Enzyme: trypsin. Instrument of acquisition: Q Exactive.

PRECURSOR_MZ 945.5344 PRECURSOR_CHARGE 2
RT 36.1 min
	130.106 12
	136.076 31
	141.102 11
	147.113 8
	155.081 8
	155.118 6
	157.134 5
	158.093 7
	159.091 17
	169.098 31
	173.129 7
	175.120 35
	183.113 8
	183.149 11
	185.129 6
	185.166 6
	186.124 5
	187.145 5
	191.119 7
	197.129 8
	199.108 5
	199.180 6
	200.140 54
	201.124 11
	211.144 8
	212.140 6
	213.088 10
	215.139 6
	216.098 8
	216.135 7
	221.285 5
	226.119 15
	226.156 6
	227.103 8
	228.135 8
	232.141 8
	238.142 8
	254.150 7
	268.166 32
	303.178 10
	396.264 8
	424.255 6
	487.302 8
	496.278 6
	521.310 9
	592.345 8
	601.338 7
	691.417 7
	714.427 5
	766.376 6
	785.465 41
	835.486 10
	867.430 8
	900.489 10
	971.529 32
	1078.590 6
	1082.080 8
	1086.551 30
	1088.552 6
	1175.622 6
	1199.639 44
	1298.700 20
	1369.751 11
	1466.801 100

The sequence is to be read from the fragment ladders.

The precursor ion (m/z 945.5344, charge 2+) has a neutral mass of 1889.054 Da.

In the y series, reading runs from the C-terminus and begins at water plus a proton (19.018):
y1 175.120: +156.102 = R
y2 232.141: +57.021 = G
y3 303.178: +71.037 = A
y5 487.302: +184.124 = a gap consistent with A + L/I
y6 601.338: +114.036 = N
y7 714.427: +113.089 = L/I
y8 785.465: +71.038 = A
y9 900.489: +115.024 = D
y10 971.529: +71.040 = A
y11 1086.551: +115.022 = D
y12 1199.639: +113.088 = L/I
y13 1298.700: +99.061 = V
y14 1369.751: +71.051 = A
y15 1466.801: +97.050 = P
MH+ exceeds the last y ion by 423.26, corresponding to a stretch that the mass alone does not identify

Start at 1.007 (a proton) and follow the b series from the N-terminus:
b? 424.255: +423.248 = a stretch that the mass alone does not identify
b? 521.310: +97.055 = P
b? 592.345: +71.035 = A
b? 691.417: +99.072 = V

So far the sequence reads (423.248 Da)PAVLDADALN(184.124 Da)AGR, with masses in place of the unread parts. L is written for L/I.

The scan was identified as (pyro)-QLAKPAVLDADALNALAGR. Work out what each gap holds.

(pyro)-QLAK accounts for the 423.248 gap (calc. 423.248).
AL accounts for the 184.124 gap (calc. 184.121).
The peptide's calculated mass is 1889.037 Da.

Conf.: 90%
Interpreted peaks: 175.120: y1 +R, 232.141: y2 +G, 303.178: y3 +A, 487.302: y5 +AL, 601.338: y6 +N, 714.427: y7 +L, 785.465: y8 +A, 900.489: y9 +D, 971.529: y10 +A, 1086.551: y11 +D, 1199.639: y12 +L, 1298.700: y13 +V, 1369.751: y14 +A, 1466.801: y15 +P, 424.255: b4, 521.310: b5 +P, 592.345: b6 +A, 691.417: b7 +V, 158.093: y1-NH3, 1088.552: b11-NH3, 197.129: a2, 268.166: a3, 396.264: a4, 141.102: int PA-CO, 157.134: int LA-CO, 169.098: int PA, 185.129: int LA, 200.140: int AK, 226.156: int KP, 228.135: int LN, 496.278: int PAVLD